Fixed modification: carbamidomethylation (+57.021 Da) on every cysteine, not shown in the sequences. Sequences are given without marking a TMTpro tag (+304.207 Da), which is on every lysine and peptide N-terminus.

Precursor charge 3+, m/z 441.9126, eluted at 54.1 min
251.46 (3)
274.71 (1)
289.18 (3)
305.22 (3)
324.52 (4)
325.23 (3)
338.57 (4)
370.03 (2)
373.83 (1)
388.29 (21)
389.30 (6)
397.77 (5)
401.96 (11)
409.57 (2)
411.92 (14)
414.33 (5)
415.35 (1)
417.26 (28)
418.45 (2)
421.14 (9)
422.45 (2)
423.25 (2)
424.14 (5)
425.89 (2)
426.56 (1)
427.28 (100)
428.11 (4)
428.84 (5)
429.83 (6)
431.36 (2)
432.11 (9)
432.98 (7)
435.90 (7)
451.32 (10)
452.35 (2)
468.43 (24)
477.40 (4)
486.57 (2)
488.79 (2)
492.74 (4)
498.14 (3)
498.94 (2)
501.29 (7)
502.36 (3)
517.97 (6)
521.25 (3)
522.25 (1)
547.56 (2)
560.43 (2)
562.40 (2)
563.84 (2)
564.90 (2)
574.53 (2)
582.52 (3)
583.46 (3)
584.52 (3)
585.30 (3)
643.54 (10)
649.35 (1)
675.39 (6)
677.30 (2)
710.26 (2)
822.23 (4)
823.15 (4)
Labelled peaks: y5++ at 325.23 | b2+ +DT at 521.25 | b4+ +PG at 675.39 | b5++ +F at 411.92 | b6++ +I at 468.43
Top candidate: DTPGFIVN(deam)R
Reliability: 30%
Close rivals: other 70%

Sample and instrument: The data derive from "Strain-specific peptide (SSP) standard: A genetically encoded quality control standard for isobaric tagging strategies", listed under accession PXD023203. Organism of origin: Mus musculus. Proteins were cut into peptides with trypsin. The mass spectrometer used was Orbitrap Eclipse, with CID as the fragmentation method. Fragment tolerance: 0.5 m/z.